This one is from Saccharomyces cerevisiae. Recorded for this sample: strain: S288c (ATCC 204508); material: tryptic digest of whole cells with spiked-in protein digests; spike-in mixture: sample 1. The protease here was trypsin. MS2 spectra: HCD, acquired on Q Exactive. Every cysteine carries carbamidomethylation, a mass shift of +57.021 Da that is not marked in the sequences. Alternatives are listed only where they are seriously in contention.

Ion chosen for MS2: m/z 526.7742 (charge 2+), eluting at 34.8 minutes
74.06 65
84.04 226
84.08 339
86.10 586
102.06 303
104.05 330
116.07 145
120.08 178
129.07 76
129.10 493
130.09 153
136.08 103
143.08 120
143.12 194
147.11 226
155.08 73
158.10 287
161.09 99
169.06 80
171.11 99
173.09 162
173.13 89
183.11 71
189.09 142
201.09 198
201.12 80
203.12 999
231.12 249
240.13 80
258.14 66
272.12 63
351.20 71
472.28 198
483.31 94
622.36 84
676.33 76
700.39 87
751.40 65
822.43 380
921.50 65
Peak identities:
m/z 147.11: y1 +K
m/z 622.36: y5
m/z 751.40: y6 +E
m/z 822.43: y7 +A
m/z 921.50: y8 +V
m/z 231.12: b2 +MV
m/z 129.10: y1-H2O
m/z 130.09: y1-NH3
m/z 203.12: a2
m/z 272.12: int(AEA)
m/z 84.04: imm E-H2O
m/z 84.08: imm K-NH3
m/z 102.06: imm E
m/z 104.05: imm M
m/z 120.08: imm F
Call: MVAEAEKFK 0.99
Elemental formula: C47H77N11O14S | Theoretical neutral mass: 1051.5372 Da | Precursor error: -3.2 ppm | Explained intensity: 55% | Bond coverage: 5 of 8 | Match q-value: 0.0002 | Residues whose order the peaks leave open: A5-F8